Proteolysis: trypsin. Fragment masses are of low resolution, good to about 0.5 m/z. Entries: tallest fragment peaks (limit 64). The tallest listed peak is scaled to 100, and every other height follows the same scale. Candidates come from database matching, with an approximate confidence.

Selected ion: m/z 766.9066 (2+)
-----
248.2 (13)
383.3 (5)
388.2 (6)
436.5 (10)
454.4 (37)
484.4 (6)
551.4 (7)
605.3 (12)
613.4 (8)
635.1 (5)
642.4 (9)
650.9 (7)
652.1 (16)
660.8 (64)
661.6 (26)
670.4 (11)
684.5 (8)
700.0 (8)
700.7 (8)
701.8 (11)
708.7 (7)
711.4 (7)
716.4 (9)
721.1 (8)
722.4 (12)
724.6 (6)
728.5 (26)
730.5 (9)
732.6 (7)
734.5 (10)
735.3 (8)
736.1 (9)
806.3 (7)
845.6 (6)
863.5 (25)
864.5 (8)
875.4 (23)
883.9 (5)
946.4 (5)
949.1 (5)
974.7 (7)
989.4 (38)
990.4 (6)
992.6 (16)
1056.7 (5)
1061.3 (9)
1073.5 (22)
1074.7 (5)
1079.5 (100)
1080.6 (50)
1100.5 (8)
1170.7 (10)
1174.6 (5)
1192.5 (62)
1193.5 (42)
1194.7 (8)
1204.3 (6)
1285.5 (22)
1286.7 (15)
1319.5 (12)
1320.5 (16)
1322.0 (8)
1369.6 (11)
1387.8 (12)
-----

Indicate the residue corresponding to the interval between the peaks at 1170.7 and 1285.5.
The gap comes to 114.8. The residue that fits is aspartate (D), residue mass 115.0.

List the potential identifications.
VLKISEEEELDTK
Posterior probability: 99%
Alternative assignments: -

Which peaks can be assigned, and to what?
y2 at 248.2 | y5 at 605.3 | y6 at 734.5 | y7 at 863.5 | y8 at 992.6 | y9 at 1079.5 | y10 at 1192.5 | y11 at 1320.5 | y11^2 at 660.8 | b4 at 454.4 | b6 at 670.4 | b10 at 1170.7 | b11 at 1285.5 | y6-H2O at 716.4 | y10-H2O at 1174.6 | b4-H2O at 436.5 | b12-NH3 at 1369.6 | a6 at 642.4 | y7 isotope at 864.5 | y9 isotope at 1080.6 | y10 isotope at 1193.5 | b11 isotope at 1286.7

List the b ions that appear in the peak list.
b4, b6, b10 and b11.